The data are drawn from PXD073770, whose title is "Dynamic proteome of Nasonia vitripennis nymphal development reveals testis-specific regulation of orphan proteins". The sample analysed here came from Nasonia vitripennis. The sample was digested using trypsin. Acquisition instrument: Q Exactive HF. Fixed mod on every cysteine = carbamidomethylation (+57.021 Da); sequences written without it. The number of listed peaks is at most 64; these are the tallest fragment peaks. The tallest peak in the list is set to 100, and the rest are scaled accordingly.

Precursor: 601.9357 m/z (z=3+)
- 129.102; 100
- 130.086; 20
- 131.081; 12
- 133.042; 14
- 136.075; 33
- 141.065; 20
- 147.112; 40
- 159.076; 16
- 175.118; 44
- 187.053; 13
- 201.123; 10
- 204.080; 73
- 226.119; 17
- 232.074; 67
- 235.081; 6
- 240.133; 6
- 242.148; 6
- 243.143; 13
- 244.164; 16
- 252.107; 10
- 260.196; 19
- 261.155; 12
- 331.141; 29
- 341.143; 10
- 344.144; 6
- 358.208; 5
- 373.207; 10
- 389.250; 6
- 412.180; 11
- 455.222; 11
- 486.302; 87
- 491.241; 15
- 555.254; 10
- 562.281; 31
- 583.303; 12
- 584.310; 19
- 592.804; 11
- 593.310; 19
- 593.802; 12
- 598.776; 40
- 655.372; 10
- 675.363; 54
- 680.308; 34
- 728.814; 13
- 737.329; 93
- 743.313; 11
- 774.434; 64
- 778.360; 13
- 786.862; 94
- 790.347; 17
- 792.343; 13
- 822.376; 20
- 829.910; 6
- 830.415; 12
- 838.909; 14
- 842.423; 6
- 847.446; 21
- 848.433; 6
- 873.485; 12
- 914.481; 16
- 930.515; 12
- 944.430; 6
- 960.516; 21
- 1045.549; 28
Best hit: CAVNYSYRPVCGSDR
Chance of being right: 0.99
Other candidates: none close
Mods: only the fixed ones | Intensity explained: 39% | Bond coverage: 8 of 14 | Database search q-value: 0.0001 | Precursor neutral mass: 1802.785 Da | Residues the ladder does not order: Y7-R8, P9-D14
Assigned peaks: 175.118 [y1] | 790.347 [y7] | 555.254 [y9^2+] | 598.776 [y10^2+] | 680.308 [y11^2+] | 737.329 [y12^2+] | 786.862 [y13^2+] | 822.376 [y14^2+] | 232.074 [b2] | 331.141 [b3] | 728.814 [y12-17^2+] | 133.042 [a1] | 204.080 [a2] | 136.075 [immonium Y]